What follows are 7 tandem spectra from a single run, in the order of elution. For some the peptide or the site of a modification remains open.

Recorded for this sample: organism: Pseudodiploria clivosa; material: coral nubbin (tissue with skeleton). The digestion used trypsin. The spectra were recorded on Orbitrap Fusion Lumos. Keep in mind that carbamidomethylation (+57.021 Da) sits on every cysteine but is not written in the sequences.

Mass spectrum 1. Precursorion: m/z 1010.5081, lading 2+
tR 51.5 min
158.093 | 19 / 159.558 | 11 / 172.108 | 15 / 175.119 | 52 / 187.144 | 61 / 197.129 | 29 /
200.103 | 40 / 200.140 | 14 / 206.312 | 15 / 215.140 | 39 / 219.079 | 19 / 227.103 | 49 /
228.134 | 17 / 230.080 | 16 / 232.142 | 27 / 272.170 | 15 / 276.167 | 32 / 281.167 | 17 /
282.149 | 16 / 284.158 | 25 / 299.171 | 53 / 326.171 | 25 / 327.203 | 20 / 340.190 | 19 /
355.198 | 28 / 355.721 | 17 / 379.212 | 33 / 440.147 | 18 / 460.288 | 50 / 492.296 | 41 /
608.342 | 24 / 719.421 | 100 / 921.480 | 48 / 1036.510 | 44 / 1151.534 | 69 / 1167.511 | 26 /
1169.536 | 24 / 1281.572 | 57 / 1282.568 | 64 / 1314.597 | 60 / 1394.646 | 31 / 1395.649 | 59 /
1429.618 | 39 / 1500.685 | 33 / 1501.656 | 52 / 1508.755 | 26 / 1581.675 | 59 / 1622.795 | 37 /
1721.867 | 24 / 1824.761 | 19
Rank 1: QAVVN[Deamidated]LINYQDDADLATR
Probability correct: 0.55
Next best: QAVVNLIN[Deamidated]YQDDADLATR, 0.35; QAVVNLINYQDDADLATR selected as M+1, 0.05
Measured neutral mass: 2019.002 Da
Marked peaks for the first candidate: {"175.119": "y1", "276.167": "y2", "460.288": "y4", "1281.572": "y11", "1394.646": "y12", "200.103": "b2", "299.171": "b3", "158.093": "y1-NH3", "608.342": "b6-H2O", "172.108": "a2", "1282.568": "y11 iso1"}

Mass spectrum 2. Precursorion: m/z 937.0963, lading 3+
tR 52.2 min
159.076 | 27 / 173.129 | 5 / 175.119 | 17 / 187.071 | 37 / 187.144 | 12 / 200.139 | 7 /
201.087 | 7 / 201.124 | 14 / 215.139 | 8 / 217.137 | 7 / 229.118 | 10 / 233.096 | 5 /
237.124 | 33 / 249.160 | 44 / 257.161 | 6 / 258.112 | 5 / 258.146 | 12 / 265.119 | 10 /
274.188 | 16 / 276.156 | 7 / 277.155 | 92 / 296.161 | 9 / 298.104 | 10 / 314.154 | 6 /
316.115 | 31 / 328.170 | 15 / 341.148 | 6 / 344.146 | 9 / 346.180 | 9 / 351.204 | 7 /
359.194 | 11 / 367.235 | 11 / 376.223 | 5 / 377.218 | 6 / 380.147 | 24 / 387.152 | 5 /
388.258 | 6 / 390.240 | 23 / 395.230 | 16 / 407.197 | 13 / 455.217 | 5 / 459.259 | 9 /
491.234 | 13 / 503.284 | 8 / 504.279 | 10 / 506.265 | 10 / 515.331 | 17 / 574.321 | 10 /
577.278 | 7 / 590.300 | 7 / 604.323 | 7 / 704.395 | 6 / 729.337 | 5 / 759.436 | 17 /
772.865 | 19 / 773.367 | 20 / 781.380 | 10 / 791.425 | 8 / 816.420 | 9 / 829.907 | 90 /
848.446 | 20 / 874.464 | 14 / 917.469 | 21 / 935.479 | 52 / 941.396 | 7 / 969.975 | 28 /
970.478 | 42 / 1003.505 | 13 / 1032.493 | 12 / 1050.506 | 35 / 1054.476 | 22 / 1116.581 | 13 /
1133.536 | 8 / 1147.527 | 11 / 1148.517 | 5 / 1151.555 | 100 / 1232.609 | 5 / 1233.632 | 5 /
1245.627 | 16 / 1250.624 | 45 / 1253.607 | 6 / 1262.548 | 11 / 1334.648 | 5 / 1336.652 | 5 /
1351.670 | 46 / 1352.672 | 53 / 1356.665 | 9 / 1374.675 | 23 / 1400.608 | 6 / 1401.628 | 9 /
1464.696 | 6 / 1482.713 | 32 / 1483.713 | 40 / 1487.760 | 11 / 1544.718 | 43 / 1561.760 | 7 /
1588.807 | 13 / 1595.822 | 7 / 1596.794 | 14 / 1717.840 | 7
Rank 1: N[Deamidated]AEADLDSM[Oxidation]QETIEELEDGKADLQK
Probability correct: 0.95
Next best: none in contention
Intensity explained: 17% | Measured neutral mass: 2808.267 Da
Marked peaks: {"388.258": "y3", "503.284": "y4", "574.321": "y5", "759.436": "y7", "874.464": "y8", "1003.505": "y9", "1116.581": "y10", "1245.627": "y11", "1374.675": "y12", "1487.760": "y13", "1588.807": "y14", "1717.840": "y15", "187.071": "b2", "316.115": "b3", "387.152": "b4", "257.161": "y2-H2O", "258.146": "y2-NH3", "1356.665": "y12-H2O", "298.104": "b3-H2O", "159.076": "a2"}

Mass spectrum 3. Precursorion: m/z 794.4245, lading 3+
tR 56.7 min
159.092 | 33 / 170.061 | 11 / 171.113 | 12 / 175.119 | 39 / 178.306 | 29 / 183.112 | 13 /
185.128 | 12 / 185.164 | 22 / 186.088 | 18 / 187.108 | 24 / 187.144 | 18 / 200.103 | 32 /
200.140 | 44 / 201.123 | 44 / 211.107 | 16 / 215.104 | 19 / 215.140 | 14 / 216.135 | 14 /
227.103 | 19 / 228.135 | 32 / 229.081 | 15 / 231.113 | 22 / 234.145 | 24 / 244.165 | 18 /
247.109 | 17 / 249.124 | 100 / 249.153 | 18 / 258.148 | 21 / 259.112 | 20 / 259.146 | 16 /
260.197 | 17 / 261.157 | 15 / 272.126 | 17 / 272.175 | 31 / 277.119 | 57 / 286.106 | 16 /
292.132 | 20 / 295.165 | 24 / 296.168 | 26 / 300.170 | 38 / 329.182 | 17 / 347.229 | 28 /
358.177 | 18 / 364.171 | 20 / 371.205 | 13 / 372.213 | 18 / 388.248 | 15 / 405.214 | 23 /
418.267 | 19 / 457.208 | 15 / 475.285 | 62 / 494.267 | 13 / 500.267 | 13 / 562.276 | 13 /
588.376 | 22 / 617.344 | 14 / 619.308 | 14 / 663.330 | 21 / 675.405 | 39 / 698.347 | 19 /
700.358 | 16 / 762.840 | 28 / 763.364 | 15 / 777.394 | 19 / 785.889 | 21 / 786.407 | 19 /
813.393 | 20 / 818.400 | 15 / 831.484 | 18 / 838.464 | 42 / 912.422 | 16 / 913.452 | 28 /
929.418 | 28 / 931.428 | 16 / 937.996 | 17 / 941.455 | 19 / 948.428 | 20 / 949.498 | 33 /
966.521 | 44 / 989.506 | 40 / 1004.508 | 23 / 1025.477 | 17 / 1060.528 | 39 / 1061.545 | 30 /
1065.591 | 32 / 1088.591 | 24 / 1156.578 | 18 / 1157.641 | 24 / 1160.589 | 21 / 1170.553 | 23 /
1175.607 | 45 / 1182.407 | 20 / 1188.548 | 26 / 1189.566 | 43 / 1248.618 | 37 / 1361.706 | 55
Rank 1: EFVNQGRNLQQVQYSIGALSK selected as M+2
Probability correct: 0.90
Next best: none in contention
Intensity explained: 28% | Measured neutral mass: 2380.252 Da (M+2 peak)
Marked peaks: {"234.145": "y2", "347.229": "y3", "418.267": "y4", "475.285": "y5", "588.376": "y6", "675.405": "y7", "838.464": "y8", "966.521": "y9", "1065.591": "y10", "277.119": "b2", "216.135": "y2-H2O", "201.123": "y4-NH3²⁺", "949.498": "y9-NH3", "259.112": "b2-H2O", "358.177": "b3-H2O", "813.393": "b7-H2O", "249.124": "a2", "258.148": "internal SIG", "329.182": "internal SIGA"}

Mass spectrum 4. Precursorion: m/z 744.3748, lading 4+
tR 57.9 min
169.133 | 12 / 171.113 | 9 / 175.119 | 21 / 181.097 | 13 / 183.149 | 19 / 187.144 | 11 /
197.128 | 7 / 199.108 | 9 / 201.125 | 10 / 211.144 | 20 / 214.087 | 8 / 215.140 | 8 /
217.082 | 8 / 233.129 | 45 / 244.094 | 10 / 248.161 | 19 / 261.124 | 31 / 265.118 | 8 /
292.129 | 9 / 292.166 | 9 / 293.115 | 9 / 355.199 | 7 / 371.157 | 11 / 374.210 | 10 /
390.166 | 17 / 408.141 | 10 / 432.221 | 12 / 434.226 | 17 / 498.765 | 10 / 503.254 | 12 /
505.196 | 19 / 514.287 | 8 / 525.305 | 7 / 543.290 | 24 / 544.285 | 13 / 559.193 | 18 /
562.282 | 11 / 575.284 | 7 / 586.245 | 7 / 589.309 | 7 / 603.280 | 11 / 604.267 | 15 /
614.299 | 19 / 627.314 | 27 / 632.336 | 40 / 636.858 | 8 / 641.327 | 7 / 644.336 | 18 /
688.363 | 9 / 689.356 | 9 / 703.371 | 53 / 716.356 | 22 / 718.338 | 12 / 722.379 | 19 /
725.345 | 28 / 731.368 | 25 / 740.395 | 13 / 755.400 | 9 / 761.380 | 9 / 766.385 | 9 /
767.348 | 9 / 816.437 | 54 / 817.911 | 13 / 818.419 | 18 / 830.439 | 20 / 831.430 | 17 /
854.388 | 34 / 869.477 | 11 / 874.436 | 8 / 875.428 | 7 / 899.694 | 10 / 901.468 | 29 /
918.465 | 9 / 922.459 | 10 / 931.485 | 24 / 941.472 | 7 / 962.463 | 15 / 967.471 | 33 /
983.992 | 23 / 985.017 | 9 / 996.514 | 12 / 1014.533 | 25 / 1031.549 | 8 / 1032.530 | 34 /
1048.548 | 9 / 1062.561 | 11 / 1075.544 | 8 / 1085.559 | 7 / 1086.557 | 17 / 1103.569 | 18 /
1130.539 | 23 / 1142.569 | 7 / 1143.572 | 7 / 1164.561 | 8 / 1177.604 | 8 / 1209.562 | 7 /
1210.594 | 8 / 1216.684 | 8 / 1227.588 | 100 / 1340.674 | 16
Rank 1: IPYEN[Deamidated]VYKPGTDQKLPYIEYQGETK
Probability correct: 0.90
Next best: none in contention
Intensity explained: 31% | Measured neutral mass: 2973.470 Da
Marked peaks: {"248.161": "y2", "434.226": "y4", "562.282": "y5", "725.345": "y6", "854.388": "y7", "967.471": "y8", "1130.539": "y9", "1227.588": "y10", "614.299": "y10²⁺", "1340.674": "y11", "983.992": "y17²⁺", "211.144": "b2", "374.210": "b3", "503.254": "b4", "817.911": "b14²⁺", "183.149": "a2", "371.157": "internal PGTD", "390.166": "internal PYE", "408.141": "internal YEN[Deamidated]", "505.196": "internal PYEN[Deamidated]", "627.314": "internal PGTDQK", "818.419": "b14²⁺ iso1"}

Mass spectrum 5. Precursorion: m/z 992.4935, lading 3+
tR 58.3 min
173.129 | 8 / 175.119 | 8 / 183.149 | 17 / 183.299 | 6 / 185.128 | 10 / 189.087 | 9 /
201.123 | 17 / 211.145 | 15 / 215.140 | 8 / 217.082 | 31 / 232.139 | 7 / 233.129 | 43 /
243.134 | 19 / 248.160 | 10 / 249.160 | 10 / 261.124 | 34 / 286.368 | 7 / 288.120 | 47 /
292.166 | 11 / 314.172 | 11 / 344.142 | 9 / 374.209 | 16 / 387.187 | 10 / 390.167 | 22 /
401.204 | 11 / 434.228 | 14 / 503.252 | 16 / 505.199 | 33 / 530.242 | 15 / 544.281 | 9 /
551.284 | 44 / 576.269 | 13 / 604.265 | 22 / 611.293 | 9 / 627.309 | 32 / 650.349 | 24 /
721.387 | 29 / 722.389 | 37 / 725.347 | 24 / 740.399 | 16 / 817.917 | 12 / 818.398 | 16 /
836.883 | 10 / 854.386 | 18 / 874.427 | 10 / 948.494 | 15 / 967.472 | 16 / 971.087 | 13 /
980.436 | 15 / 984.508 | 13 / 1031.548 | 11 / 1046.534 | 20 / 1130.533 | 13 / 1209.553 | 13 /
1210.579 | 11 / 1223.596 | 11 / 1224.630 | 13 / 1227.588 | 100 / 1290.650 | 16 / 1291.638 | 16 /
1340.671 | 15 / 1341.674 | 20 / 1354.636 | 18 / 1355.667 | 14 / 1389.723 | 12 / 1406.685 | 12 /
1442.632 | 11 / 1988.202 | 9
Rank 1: IPYEN[Deamidated]VYKPGTDQ[Deamidated]KLPYIEYQGETK
Probability correct: 0.50
Next best: IPYEN[Deamidated]VYKPGTDQKLPYIEYQGETK selected as M+1, 0.20; IPYENVYKPGTDQ[Deamidated]KLPYIEYQGETK selected as M+1, 0.05
The 1 Da shift has two readings: isotope or deamidation.
Measured neutral mass: 2974.459 Da
Marked peaks for the first candidate: {"248.160": "y2", "434.228": "y4", "725.347": "y6", "854.386": "y7", "967.472": "y8", "1130.533": "y9", "1227.588": "y10", "1340.671": "y11", "211.145": "b2", "374.209": "b3", "503.252": "b4", "818.398": "b14²⁺", "183.149": "a2", "288.120": "internal GET", "390.167": "internal PYE", "604.265": "internal PYEN[Deamidated]V", "1341.674": "y11 iso1"}

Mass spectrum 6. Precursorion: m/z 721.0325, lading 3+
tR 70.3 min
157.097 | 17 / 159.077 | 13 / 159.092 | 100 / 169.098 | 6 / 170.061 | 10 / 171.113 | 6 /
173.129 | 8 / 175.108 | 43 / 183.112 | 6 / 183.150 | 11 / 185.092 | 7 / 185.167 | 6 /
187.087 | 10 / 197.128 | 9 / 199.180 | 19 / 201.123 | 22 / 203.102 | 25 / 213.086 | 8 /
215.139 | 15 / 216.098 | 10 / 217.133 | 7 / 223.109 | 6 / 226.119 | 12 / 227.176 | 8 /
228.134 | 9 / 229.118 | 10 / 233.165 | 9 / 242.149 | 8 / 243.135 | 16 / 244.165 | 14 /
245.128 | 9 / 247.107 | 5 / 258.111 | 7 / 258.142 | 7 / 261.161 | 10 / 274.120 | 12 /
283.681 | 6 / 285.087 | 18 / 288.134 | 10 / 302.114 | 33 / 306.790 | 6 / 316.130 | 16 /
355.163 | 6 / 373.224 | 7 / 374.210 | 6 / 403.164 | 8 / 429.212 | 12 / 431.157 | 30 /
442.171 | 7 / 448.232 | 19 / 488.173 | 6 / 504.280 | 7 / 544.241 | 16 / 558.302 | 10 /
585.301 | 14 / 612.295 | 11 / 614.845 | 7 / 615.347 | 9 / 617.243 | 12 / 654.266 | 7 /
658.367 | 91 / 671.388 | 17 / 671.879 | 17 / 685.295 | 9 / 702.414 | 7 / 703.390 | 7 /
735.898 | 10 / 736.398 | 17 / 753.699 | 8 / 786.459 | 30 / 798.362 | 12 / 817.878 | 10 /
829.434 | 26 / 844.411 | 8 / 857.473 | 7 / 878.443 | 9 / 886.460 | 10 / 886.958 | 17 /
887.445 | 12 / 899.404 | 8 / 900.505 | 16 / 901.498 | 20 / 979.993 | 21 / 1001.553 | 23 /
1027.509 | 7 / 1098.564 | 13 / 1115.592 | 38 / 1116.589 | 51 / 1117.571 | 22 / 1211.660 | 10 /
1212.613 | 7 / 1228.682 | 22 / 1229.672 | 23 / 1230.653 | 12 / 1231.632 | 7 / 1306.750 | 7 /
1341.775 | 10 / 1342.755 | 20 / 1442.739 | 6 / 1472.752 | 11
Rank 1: no reliable match
Measured neutral mass: 2160.076 Da

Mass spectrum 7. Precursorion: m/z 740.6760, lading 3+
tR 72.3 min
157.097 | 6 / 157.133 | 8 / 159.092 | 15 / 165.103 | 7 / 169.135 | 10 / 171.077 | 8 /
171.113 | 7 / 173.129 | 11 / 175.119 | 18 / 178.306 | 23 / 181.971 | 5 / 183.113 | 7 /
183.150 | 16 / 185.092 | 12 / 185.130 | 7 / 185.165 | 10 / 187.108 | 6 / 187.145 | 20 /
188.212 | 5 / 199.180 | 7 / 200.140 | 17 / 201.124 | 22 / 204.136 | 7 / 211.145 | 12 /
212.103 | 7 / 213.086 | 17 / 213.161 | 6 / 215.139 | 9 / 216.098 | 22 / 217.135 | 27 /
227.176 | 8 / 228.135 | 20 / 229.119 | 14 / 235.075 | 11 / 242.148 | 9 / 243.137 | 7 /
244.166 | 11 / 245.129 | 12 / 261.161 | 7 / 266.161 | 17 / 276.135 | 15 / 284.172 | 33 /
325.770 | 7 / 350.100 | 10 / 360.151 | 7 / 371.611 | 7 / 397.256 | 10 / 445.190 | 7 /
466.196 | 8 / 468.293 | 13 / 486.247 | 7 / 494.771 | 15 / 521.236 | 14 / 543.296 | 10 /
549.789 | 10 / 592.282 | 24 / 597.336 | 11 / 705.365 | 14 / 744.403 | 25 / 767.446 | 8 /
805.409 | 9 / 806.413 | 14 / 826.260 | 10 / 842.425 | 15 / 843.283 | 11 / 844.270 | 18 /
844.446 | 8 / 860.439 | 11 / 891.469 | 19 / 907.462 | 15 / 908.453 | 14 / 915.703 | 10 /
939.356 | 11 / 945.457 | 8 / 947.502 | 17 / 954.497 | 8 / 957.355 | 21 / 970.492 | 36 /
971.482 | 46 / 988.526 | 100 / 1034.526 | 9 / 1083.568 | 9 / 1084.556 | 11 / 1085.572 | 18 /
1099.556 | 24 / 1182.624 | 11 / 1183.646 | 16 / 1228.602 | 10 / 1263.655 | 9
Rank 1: M[Oxidation]SN[Deamidated]YDTDLFQPFFEAIHK
Probability correct: 0.65
Next best: M[Oxidation]SNYDTDLFQPFFEAIHK selected as M+1, 0.25
The 1 Da shift has two readings: isotope or deamidation.
Measured neutral mass: 2219.006 Da
Marked peaks for the first candidate: {"284.172": "y2", "397.256": "y3", "468.293": "y4", "597.336": "y5", "744.403": "y6", "891.469": "y7", "988.526": "y8", "494.771": "y8²⁺", "1263.655": "y10", "235.075": "b2", "350.100": "b3", "844.270": "b7", "957.355": "b8", "266.161": "y2-H2O", "486.247": "y8-NH3²⁺", "1099.556": "y9-NH3", "549.789": "y9-H2O²⁺", "171.077": "b2-CH4SO", "826.260": "b7-H2O", "705.365": "internal PFFEAI"}